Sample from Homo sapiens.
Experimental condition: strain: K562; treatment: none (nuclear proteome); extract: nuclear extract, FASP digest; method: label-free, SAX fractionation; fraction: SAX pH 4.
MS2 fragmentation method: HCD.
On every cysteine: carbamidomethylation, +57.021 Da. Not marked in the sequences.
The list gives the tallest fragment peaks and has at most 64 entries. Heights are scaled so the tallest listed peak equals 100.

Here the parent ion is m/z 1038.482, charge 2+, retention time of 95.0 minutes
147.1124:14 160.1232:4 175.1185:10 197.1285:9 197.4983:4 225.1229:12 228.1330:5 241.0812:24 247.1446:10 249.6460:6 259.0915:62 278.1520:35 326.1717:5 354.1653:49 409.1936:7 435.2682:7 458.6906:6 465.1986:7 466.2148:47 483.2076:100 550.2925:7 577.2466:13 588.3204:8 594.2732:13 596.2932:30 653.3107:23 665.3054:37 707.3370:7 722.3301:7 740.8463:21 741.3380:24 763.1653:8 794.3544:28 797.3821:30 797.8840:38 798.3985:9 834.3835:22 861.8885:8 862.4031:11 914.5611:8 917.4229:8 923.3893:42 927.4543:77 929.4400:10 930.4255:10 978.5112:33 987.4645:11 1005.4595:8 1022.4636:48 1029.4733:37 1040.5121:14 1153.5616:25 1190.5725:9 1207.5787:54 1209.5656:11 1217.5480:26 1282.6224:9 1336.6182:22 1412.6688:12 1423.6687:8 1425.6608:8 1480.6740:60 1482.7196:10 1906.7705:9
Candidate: [Gln->pyro-Glu]-QIEELGSEGKVEEAQGMMK
Confidence: secure
Formula: C86H142N22O33S2
Bond coverage: 16 of 18
Protein match: Luc7-like protein 3 (LUC7L3, O95232)
Location: 142-160
Organism: Homo sapiens
Observed mass: 2074.949 Da
Stretches of unproven order: Q1-I2, G9-K10
What each peak is: y(1) (147.1124), a(2) (197.1285), b(2) (225.1229), int. EE-H2O (241.0812), int. EE (259.0915), y(2) (278.1520), a(3) (326.1717), b(3) (354.1653), y(3) (409.1936), b(4)-H2O (465.1986), y(4) (466.2148), b(4) (483.2076), y(5)-NH3 (577.2466), y(5) (594.2732), b(5) (596.2932), b(6) (653.3107), y(6) (665.3054), b(7)-H2O (722.3301), y(14)++ (740.8463), y(7) (794.3544), y(15)++ (797.3821), y(15)++ iso1 (797.8840), b(16)++ (834.3835), y(16)++ (861.8885), y(17)-H2O++ (917.4229), y(8) (923.3893), y(9) (1022.4636), precursor-H2O++ (1029.4733), b(11) (1153.5616), y(11)-NH3 (1190.5725), y(11) (1207.5787), b(12) (1282.6224), y(12) (1336.6182), y(13) (1423.6687), y(14) (1480.6740)